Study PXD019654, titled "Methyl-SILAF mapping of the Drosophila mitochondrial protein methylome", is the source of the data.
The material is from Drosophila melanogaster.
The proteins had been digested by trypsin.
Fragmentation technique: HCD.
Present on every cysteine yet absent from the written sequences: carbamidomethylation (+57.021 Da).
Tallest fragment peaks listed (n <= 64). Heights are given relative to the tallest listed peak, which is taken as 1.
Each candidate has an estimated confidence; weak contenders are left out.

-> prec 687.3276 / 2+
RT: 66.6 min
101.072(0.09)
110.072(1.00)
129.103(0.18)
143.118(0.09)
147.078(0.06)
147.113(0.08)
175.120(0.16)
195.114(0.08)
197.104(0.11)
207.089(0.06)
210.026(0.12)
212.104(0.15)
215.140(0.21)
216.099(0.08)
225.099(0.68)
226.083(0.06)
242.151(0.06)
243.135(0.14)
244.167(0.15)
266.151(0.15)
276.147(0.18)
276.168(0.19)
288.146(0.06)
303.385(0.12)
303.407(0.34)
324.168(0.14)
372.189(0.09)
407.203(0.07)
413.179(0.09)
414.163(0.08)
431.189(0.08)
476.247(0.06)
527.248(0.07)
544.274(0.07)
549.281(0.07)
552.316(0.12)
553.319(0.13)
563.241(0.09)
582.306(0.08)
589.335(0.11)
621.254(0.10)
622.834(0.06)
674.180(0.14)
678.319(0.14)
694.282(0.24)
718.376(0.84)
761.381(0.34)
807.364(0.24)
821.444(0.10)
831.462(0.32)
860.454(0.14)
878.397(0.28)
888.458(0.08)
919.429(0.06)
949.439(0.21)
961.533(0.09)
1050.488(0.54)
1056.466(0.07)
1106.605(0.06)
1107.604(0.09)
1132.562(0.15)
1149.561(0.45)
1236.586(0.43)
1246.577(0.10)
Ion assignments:
- y(1) +R, 175.12
- y(5), 563.24
- y(6) +M, 694.28
- y(7) +I, 807.36
- y(8) +A, 878.40
- y(9) +A, 949.44
- y(10) +T, 1050.49
- y(11) +V, 1149.56
- y(12) +S, 1236.59
- b(2) +HS, 225.10
- b(3) +V, 324.17
- y(8)-NH3++, 431.19
- b(2)-H2O, 207.09
- b(4)-H2O, 407.20
- b(6)-H2O, 549.28
- a(2), 197.10
- p-H2O++, 678.32
- immonium H, 110.07
Best hit: HSVTAAIMCGGNR (0.99)
Modifications: only the fixed ones
Formula: C54H92N20O18S2
Bond coverage: 9 of 12
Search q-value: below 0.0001
Protein match: Sulfite oxidase, mitochondrial (shop, Q9VWP4)
Residues: 279-291
Precursor neutral mass: 1372.641 Da
Stretches of unproven order: C9-N12